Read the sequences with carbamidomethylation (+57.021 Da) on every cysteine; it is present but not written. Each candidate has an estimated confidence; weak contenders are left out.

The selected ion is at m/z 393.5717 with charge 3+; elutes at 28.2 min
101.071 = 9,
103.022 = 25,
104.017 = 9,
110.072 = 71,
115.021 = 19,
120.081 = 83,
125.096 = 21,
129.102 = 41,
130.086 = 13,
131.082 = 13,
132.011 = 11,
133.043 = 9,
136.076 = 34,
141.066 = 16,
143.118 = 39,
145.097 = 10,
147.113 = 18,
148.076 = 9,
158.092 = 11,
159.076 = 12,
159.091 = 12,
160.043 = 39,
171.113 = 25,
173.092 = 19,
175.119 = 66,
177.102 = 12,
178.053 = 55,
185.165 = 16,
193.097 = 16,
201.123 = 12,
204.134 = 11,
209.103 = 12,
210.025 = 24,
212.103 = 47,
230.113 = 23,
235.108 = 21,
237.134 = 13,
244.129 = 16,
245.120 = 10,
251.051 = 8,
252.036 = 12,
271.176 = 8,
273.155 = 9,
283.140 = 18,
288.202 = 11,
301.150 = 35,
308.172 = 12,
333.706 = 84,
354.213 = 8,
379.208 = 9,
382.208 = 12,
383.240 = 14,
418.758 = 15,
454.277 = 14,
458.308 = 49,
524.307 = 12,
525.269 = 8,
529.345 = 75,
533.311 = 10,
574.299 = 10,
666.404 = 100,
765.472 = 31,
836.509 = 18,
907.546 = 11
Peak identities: y1+ +R = 175.119, y2+ +L = 288.202, y4+ +GL = 458.308, y5+ +A = 529.345, y6+ +H = 666.404, y6++ = 333.706, y7+ +V = 765.472, y7++ = 383.240, y8+ +A = 836.509, y8++ = 418.758, y9+ +A = 907.546, y9++ = 454.277, y11++ +GT = 533.311, b2+ +IG = 171.113, y1-NH3+ = 158.092, y2-NH3+ = 271.176, y11-H2O++ = 524.307, a2+ = 143.118, internal-GT-CO = 131.082, internal-GT-H2O = 141.066, internal-TA-CO = 145.097, internal-GT = 159.076, internal-TA = 173.092, internal-HA = 209.103, internal-GTA-H2O = 212.103, internal-GTA = 230.113, internal-VH = 237.134, internal-TAA = 244.129, internal-GTAA = 301.150, internal-AVH = 308.172, internal-AAVH = 379.208, Imm-H = 110.072
Peptide call: IGTAAVHAGLLR (very high, 99%)
Modified residues: none
Molecular formula: C52H91N17O14
Mass error: +0.1 ppm
Backbone bonds with an ion: 10 of 11
Precursor neutral mass: 1177.693 Da
Order taken from the database: G9-L10

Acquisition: Sampled organism(s): Macrostomum lignano. Sample conditions: strain: DV1; material: adhesive footprints. Digestion of the proteins employed trypsin. Instrument: Q Exactive; fragmentation: HCD.